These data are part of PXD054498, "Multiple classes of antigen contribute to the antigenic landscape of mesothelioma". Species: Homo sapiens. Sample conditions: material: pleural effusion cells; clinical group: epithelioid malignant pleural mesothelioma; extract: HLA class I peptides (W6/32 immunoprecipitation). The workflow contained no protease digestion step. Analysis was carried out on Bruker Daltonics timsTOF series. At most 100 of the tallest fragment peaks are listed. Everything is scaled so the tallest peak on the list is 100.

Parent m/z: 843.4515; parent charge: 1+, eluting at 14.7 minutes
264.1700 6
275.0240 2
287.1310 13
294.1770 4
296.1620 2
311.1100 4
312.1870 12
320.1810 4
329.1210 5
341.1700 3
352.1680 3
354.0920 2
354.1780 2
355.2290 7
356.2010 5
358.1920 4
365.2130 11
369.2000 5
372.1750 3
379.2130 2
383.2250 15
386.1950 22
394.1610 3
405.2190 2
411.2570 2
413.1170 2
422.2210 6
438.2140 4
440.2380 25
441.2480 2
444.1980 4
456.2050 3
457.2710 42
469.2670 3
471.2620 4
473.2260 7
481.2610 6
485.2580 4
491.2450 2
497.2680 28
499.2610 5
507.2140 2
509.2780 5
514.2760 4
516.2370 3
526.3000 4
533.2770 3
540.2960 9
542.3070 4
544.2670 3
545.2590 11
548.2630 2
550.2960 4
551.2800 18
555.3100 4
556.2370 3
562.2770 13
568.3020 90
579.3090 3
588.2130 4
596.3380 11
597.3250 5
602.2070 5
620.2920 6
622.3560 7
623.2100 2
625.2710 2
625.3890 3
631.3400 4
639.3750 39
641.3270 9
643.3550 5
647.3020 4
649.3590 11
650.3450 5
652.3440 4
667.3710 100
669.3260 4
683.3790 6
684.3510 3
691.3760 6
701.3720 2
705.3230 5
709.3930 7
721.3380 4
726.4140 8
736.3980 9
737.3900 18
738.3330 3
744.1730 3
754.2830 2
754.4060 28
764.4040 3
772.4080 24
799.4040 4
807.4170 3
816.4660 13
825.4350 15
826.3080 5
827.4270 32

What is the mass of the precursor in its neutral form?
Neutral mass = 1 × (m/z − 1.00728) = 842.444 Da.

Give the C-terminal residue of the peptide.
A, that is, alanine.

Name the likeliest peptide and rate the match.
APITGQVSA (confident)

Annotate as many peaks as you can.
internal-TGQ	287.1310
internal-PIT-H2O	294.1770
internal-PIT	312.1870
a4	355.2290
b4-H2O	365.2130
b4	383.2250
y4-H2O	386.1950
internal-PITGQ	497.2680
y6-H2O	544.2670
b6-H2O	550.2960
b6-NH3	551.2800
y6	562.2770
b6	568.3020
internal-PITGQV	596.3380
a7	639.3750
b7-H2O	649.3590
b7-NH3	650.3450
b7	667.3710
a8	726.4140
b8-H2O	736.3980
b8	754.4060
y8	772.4080
precursor-H2O	825.4350

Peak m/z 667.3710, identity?
m/z 667.3710 is labelled b7, which refers to the first 7 residues (APITGQV), charge 1+.